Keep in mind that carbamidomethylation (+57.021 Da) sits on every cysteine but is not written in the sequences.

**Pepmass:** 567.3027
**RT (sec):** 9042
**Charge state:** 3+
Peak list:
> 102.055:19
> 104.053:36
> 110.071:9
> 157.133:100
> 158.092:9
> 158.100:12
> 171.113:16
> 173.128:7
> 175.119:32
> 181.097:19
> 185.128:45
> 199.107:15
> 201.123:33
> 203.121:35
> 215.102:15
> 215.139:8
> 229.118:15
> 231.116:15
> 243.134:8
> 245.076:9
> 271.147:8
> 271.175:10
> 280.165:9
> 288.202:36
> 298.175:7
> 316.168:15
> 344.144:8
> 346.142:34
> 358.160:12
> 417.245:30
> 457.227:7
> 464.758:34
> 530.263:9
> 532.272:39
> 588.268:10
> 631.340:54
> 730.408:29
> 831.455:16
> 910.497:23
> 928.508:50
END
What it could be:
* AIMVDLEPTVVDEIR: 99%
PTMs: none
Chemical formula: C74H126N18O25S
Calculated mass: 1698.8862 Da
Error: +0.0 ppm
Matched intensity: 96%
Backbone bonds with an ion: 11 of 14
Source protein: Tubulin alpha chain (Bm2748, A0A4E9EU60)
Position in protein: 64-78
Residues the ladder does not order: A1-I2, V4-D5, L6-E7
Ion assignments: imm E = 102.055 | imm M = 104.053 | a(2) = 157.133 | y(1)-17 = 158.092 | internal PT-28 = 171.113 | internal TV-28 = 173.128 | y(1) = 175.119 | internal PT-18 = 181.097 | b(2) = 185.128 | internal PT = 199.107 | internal TV = 201.123 | internal MV-28 = 203.121 | internal VD = 215.102 | internal LE-28 = 215.139 | internal DL = 229.118 | internal MV = 231.116 | internal LE = 243.134 | internal DE = 245.076 | y(2)-17 = 271.175 | internal PTV-18 = 280.165 | y(2) = 288.202 | internal PTV = 298.175 | b(3) = 316.168 | internal VDE = 344.144 | internal MVD = 346.142 | internal DLE = 358.160 | y(3) = 417.245 | internal VDLE = 457.227 | y(8)^2 = 464.758 | b(5) = 530.263 | y(4) = 532.272 | y(5) = 631.340 | y(6) = 730.408 | y(7) = 831.455 | y(8)-18 = 910.497 | y(8) = 928.508

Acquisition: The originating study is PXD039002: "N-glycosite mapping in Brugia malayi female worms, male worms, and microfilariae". Biological source: Brugia malayi. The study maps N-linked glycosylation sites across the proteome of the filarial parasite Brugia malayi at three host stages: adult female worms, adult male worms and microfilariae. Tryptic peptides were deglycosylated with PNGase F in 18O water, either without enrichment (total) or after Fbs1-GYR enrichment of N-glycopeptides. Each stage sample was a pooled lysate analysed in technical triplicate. Sample conditions: material: whole worms; time: adult male; treatment: PNGase F deglycosylation in 18O water; extract: total tryptic peptides (no enrichment). The digest was prepared with trypsin. Source instrument: Q Exactive.